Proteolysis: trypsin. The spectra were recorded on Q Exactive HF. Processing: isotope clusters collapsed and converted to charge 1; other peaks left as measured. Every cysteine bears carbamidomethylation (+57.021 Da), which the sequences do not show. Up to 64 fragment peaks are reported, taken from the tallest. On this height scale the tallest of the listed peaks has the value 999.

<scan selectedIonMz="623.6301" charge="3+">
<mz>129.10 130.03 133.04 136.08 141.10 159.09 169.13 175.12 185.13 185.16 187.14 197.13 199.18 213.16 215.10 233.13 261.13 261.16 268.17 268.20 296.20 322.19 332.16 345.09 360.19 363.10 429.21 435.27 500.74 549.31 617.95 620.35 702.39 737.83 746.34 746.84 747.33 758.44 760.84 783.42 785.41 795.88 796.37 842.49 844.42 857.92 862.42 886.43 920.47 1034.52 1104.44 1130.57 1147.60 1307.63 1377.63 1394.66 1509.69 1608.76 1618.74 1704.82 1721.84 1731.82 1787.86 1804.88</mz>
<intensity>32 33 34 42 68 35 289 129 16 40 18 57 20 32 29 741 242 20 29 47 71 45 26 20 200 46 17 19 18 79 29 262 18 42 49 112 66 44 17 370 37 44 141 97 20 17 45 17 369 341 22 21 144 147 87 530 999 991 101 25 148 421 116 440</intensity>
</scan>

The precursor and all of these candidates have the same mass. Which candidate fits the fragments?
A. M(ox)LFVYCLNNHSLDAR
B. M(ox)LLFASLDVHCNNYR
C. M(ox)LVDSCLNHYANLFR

It's C: M(ox)LVDSCLNHYANLFR.

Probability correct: 0.99
Fragment matches: 133.04 -> imm C(cam), 136.08 -> imm Y, 175.12 -> y1+, 185.16 -> int LV-CO, 197.13 -> b2-CH4SO+, 213.16 -> int LV, 215.10 -> int VD, 233.13 -> a2+, 261.13 -> b2+, 296.20 -> b3-CH4SO+, 322.19 -> y2+, 345.09 -> int DSC-H2O, 360.19 -> b3+, 363.10 -> int DSC, 435.27 -> y3+, 549.31 -> y4+, 617.95 -> precursor-NH3+++, 620.35 -> y5+, 746.34 -> y12-H2O++, 746.84 -> y12-NH3++, 783.42 -> y6+, 795.88 -> y13-H2O++, 796.37 -> y13-NH3++, 920.47 -> y7+, 1034.52 -> y8+, 1130.57 -> y9-NH3+, 1147.60 -> y9+, 1307.63 -> y10+, 1377.63 -> y11-NH3+, 1394.66 -> y11+, 1509.69 -> y12+, 1608.76 -> y13+, 1704.82 -> y14-NH3+, 1721.84 -> y14+